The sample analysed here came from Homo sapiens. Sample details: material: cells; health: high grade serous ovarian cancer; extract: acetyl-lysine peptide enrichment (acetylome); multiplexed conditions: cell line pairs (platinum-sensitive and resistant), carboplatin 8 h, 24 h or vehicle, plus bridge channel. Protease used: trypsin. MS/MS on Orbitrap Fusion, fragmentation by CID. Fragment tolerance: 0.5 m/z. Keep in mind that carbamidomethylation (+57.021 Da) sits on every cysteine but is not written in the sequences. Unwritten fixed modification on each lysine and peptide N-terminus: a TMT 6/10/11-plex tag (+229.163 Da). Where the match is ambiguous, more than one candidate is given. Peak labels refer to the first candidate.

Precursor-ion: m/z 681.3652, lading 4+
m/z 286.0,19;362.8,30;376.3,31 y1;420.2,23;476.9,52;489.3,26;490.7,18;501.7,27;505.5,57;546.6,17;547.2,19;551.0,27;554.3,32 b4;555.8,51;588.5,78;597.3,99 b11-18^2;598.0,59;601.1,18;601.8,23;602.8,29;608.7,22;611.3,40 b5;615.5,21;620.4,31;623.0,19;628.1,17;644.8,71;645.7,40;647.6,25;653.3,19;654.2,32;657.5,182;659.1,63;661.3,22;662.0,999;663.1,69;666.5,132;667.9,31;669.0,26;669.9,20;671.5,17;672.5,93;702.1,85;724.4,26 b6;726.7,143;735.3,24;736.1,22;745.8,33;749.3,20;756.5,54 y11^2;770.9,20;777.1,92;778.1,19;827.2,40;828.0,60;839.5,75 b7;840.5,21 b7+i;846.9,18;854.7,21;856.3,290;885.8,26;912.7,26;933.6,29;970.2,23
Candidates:
1) GPAVGIDLGTTYSCVGVFQ[Deamidated]HGK 40%
2) GPAVGIDLGTTYSCVGVFQHGK at M+1 40%
3) another sequence or form 20%
The 1 Da shift has two readings: isotope or deamidation.